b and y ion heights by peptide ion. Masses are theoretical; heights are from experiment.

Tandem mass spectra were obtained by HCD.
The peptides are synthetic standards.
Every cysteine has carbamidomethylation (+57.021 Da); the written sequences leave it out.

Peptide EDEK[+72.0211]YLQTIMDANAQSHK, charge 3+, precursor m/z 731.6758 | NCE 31
147.113 98 y1
245.077 41 b2
284.172 25 y2
378.193 27 y7++
435.707 4 y8++
501.227 11 y9++
540.248 19 b8++
557.769 3 y10++
570.299 14 y5
574.235 27 b4
596.790 7 b9++
608.293 48 y11++
662.310 7 b10++
672.322 27 y12++
684.342 31 y6
728.864 12 y13++
737.299 18 b5
755.379 27 y7
810.396 48 y14++
812.364 21 b13++
850.383 16 b6
870.406 60 y8
978.441 14 b7
1001.447 100 y9
1079.489 7 b8
1114.531 24 y10
1192.573 6 b9
1215.579 25 y11
1343.637 6 y12
1456.721 15 y13

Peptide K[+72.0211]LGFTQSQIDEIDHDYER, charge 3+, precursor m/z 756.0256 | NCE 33
175.119 62 y1
304.162 10 y2
314.207 46 b2
360.159 8 y5++
371.229 54 b3
467.225 57 y3
518.297 9 b4
582.252 31 y4
596.249 15 y9++
719.311 80 y5
747.404 13 b6
760.337 34 y12++
824.366 19 y13++
834.338 58 y6
874.890 32 y14++
947.422 39 y7
948.424 19 y15++
976.935 37 y16++
1033.477 23 y17++
1076.464 47 y8
1191.491 100 y9
1304.575 49 y10
1432.634 21 y11
1519.666 34 y12
1647.724 12 y13

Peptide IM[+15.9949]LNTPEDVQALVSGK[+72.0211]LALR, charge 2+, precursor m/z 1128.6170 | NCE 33
175.119 13 y1
261.127 59 b2
288.203 5 y2
359.240 10 y3
374.211 16 b3
472.324 7 y4
488.254 8 b4
589.301 7 b5
672.440 4 y5
729.462 14 y6
816.494 44 y7
834.470 2 y15++
915.562 30 y8
930.424 1 b8
1028.646 27 y9
1099.683 32 y10
1227.742 42 y11
1228.588 1 b11
1326.810 25 y12
1441.837 17 y13
1570.880 7 y14
1667.933 100 y15
1768.980 12 y16
1883.023 7 y17
1996.107 3 y18

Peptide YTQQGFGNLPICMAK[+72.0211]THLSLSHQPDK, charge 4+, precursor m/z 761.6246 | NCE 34
147.113 48 y1
244.129 7 y4++
262.140 15 y2
265.118 14 b2
359.193 100 y3
393.177 9 b3
487.251 8 y4
581.304 12 y10++
624.310 12 y5
711.342 21 y6
731.886 13 y12++
767.405 24 y13++
832.925 31 y14++
896.390 30 b8
911.458 28 y8
941.945 95 b16++
1024.542 29 y9
1161.601 36 y10
1262.128 22 y22++
1262.649 35 y11
1462.765 15 y12

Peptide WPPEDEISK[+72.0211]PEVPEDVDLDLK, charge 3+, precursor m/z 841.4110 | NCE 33
147.113 10 y1
260.197 12 y2
284.139 6 b2
375.224 4 y3
488.308 11 y4
510.235 2 b4
522.266 20 y9++
603.335 9 y5
625.262 2 b5
690.820 3 b11++
702.403 9 y6
754.304 5 b6
817.430 9 y7
867.388 19 b7
946.473 10 y8
954.420 12 b8
1043.526 100 y9
1142.594 8 y10
1154.536 26 b9
1271.637 3 y11
1368.689 23 y12
1380.632 14 b11
1479.700 2 b12

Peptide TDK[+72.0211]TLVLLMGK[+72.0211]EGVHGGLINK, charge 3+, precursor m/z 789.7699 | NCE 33
131.081 3 y2++
147.113 99 y1
217.082 15 b2
244.166 14 y4++
261.156 61 y2
316.169 4 b5++
369.716 5 y7++
374.240 16 y3
417.198 85 b3
487.324 5 y4
518.246 23 b4
544.345 11 y5
601.367 46 y6
612.341 26 y11++
631.330 15 b5
640.852 21 y12++
706.372 29 y13++
730.398 10 b6
738.426 49 y7
762.914 22 y14++
819.456 23 y15++
837.494 11 y8
843.482 5 b7
868.990 8 y16++
894.516 50 y9
956.566 5 b8
1223.674 10 y11
1280.696 100 y12
1411.736 33 y13
1524.820 12 y14

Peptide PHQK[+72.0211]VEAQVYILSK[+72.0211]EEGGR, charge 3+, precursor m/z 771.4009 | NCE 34
175.119 27 y1
232.140 3 y2
235.119 8 b2
289.162 23 y3
363.178 5 b3
396.206 13 b6++
418.204 20 y4
431.725 23 b7++
495.754 62 b8++
545.288 34 b9++
547.247 34 y5
563.294 15 b4
626.820 8 b10++
662.362 23 b5
747.363 26 y6
791.405 21 b6
834.395 100 y7
862.442 23 b7
947.479 85 y8
990.500 61 b8
1060.563 43 y9
1089.569 36 b9
1223.627 47 y10
1252.632 22 b10
1322.695 7 y11
1365.716 7 b11